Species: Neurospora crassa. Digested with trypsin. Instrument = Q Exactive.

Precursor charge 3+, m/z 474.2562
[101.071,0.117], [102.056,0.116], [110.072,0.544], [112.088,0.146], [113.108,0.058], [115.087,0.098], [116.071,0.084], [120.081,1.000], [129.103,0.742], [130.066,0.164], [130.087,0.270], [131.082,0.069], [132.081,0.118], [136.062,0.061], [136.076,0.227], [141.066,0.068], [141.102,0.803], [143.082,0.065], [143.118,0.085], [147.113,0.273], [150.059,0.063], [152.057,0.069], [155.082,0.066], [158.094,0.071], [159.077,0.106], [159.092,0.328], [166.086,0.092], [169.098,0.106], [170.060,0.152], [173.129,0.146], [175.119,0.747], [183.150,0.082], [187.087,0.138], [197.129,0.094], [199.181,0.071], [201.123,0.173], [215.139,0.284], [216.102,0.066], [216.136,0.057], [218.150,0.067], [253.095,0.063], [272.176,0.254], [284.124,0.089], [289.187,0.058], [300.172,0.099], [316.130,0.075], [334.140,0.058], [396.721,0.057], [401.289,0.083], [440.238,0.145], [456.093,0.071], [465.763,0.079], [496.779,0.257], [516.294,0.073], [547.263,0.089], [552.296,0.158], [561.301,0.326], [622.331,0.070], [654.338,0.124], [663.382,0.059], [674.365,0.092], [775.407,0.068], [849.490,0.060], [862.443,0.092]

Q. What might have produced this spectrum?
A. LWELSTGTTTRR (confidence 99%)

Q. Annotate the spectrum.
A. 175.119: y_1+; 159.092: imm W; 561.301: y_10++; 496.779: y_9++; 272.176: a_2+; 552.296: y_10-H2O++; 112.088: imm R-NH3; 440.238: y_8++; 654.338: y_11++; 102.056: imm E; 300.172: b_2+; 674.365: y_6-NH3+; 862.443: y_8-NH3+; 516.294: y_4-NH3+; 158.094: y_1-NH3+; 775.407: y_7-NH3+; 396.721: y_7++

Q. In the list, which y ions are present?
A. y1, y7, y8, y9, y10 and y11.